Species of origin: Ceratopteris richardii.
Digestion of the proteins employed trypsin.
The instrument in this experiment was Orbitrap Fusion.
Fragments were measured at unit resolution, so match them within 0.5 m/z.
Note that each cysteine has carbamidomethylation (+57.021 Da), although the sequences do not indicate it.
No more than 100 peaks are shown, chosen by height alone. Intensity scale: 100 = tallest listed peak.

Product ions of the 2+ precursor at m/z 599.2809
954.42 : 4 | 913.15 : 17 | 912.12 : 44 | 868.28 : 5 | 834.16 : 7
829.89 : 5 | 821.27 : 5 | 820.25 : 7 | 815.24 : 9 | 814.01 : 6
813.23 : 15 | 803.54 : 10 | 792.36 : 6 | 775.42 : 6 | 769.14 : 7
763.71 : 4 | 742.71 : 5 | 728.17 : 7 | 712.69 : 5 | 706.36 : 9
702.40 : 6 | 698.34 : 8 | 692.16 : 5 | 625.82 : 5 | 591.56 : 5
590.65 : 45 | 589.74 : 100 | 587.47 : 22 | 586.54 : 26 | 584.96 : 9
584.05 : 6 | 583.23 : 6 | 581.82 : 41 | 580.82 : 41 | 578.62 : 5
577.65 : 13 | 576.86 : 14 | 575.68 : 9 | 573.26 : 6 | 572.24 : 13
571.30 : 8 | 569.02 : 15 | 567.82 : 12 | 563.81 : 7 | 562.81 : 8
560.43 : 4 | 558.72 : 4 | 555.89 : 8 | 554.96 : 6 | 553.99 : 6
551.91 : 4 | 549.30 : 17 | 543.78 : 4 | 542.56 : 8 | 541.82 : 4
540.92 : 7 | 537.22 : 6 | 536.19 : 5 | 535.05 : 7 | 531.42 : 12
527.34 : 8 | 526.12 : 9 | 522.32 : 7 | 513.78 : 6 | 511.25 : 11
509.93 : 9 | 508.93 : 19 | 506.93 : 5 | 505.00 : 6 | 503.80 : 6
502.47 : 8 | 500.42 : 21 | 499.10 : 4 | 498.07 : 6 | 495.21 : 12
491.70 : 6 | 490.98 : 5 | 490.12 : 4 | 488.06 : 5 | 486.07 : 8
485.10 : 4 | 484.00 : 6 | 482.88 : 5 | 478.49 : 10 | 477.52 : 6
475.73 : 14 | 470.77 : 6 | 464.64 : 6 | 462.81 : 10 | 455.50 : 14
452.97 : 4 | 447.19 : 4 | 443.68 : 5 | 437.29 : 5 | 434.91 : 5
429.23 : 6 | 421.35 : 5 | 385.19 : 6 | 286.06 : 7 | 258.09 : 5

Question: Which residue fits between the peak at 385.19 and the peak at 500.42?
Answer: The gap comes to 115.23. The residue that fits is aspartate (D), residue mass 115.03.

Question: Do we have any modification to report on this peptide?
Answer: None.

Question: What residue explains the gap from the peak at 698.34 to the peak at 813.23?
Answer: They sit 114.89 apart, and that matches aspartate (D) (residue mass 115.03).

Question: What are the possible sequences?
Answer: VWVDSDSYAR (firm, 98%)

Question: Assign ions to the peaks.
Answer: y6 698.34 | y7 813.23 | y8 912.12 | b3 385.19 | b4 500.42 | b6 702.40 | a2 258.09 | y8 13C 913.15

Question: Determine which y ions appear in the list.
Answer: y6, y7 and y8.